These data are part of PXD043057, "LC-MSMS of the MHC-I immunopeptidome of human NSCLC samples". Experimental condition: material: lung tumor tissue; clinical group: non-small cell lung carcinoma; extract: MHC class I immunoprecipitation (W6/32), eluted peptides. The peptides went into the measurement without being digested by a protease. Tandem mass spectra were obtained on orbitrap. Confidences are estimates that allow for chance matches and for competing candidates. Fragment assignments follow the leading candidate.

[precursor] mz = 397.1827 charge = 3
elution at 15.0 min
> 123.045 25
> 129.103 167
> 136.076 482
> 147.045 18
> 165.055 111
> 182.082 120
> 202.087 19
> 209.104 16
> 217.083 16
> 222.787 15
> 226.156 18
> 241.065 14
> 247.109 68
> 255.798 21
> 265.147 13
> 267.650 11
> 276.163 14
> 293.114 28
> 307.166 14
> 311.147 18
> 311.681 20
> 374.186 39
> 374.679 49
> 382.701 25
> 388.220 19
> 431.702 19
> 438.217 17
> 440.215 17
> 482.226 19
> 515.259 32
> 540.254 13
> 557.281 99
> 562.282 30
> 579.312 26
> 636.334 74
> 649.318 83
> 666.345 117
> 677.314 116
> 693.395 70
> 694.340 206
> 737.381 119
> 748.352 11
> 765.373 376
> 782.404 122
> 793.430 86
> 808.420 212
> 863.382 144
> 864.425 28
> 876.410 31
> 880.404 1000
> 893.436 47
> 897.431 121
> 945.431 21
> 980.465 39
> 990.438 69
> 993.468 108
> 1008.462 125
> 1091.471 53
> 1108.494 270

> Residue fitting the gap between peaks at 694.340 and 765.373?
A gap of 71.033 fits alanine (A), residue mass 71.037.

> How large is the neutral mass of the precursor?
From (m/z − 1.00728) × 3 we get 1188.526 Da.

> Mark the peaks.
182.082 [y1] | 557.281 [b4] | 694.340 [b5] | 765.373 [b6] | 880.404 [b7] | 1008.462 [b8] | 293.114 [y2-NH3] | 540.254 [b4-NH3] | 677.314 [b5-NH3] | 748.352 [b6-NH3] | 374.186 [b6-H2O++] | 374.679 [b6-NH3++] | 863.382 [b7-NH3] | 431.702 [b7-H2O++] | 217.083 [a2] | 666.345 [a5] | 737.381 [a6] | 980.465 [a8] | 209.104 [HA internal] | 579.312 [ERRH internal] | 136.076 [Y immonium]

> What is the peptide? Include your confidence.
DERRHADQY (99%)

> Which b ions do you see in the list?
b4, b5, b6, b7 and b8.